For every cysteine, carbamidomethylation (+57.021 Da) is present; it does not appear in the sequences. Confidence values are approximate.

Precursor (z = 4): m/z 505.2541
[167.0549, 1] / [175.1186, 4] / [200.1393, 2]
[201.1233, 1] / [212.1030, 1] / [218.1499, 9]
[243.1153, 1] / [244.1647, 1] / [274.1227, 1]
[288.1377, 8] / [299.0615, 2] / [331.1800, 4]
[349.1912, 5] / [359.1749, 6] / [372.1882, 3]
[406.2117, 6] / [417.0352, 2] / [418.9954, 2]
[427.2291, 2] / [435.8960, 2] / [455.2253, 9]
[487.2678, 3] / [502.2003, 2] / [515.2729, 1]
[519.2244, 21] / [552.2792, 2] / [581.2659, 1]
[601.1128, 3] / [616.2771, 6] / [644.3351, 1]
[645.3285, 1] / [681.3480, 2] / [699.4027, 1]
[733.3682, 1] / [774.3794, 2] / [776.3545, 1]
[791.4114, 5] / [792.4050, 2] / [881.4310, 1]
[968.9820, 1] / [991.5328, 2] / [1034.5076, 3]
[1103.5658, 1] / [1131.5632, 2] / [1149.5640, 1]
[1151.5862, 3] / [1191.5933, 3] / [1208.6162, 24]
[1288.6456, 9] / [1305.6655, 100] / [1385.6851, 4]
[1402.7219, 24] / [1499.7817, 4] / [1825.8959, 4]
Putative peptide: KQDM(+15.99)PPPGGFRPINYER
Confidence: almost certain
Modified residues: oxidation on M4
Chemical formula: C89H136N26O26S
Calculated mass: 2016.9840 Da
Precursor error: +1.6 ppm
Share of listed intensity explained: 79%
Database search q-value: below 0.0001
From protein: NADH dehydrogenase [ubiquinone] 1 alpha subcomplex subunit 13 (g.11480, A0A1B6GM73)
Location: 7-23
Observed mass: 2016.987 Da
Matched peaks: y1 (175.12), int(PGG) (212.10), int(PGGF) (359.17), b3 (372.19), int(PPPGG) (406.21), y11^3 (435.90), b4-64 (455.23), b4-17 (502.20), int(PGGFR) (515.27), b4 (519.22), b5-64 (552.28), y4 (581.27), b5 (616.28), y11-18^2 (644.34), y6-17 (774.38), y6 (791.41), y15^2 (881.43), y9 (1151.59), y10-17 (1191.59), y10 (1208.62), y11-17 (1288.65), y11 (1305.67), y12-17 (1385.69), y12 (1402.72), y13 (1499.78), b16-18 (1825.90)

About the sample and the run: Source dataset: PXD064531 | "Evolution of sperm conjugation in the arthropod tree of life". Recorded for this sample: organism: Cuerna striata; material: spermatostyles (pooled from several males); extract: SDS-PAGE gel slice, in-gel tryptic digest; fraction: gel slice 4. Proteins were proteolysed with trypsin. The instrument in this experiment was Orbitrap Fusion Lumos.